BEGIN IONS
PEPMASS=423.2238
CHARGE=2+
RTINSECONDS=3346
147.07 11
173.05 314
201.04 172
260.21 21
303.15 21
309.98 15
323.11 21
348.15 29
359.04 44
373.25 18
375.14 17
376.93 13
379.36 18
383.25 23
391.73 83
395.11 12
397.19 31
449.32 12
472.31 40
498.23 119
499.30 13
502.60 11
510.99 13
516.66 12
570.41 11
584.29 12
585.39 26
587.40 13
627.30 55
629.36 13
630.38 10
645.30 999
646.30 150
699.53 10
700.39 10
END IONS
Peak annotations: 397.19: y(3), 498.23: y(4), 645.30: y(5), 323.11: y(5)(2+), 201.04: b(2), 348.15: b(3), 627.30: y(5)-18, 173.05: a(2), 499.30: y(4) isotope, 646.30: y(5) isotope
Leading candidate: SLFTSYK
How sure: very high, 99%
Calculated mass: 844.4331 Da
Precursor error: -0.0 ppm
Explained intensity: 79%
Cleavage: one end was not made by the enzyme
Order taken from the database: S1-L2, S5-K7

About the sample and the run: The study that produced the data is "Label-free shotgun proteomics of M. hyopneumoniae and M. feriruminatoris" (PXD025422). Species listed for the study: Mesomycoplasma hyopneumoniae 232 and Mycoplasma feriruminatoris. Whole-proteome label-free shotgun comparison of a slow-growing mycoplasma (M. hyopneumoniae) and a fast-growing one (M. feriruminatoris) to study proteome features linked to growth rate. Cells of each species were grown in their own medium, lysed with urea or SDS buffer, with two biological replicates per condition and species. Sample details: strain: 232; material: cells; medium: Hayflick medium without glucose with 0.5% sodium pyruvate; time: 48 h growth. Digestion enzyme: trypsin. The instrument was LTQ Orbitrap Velos, and the fragmentation method was CID. Expect fragment mass errors of up to 0.5 m/z.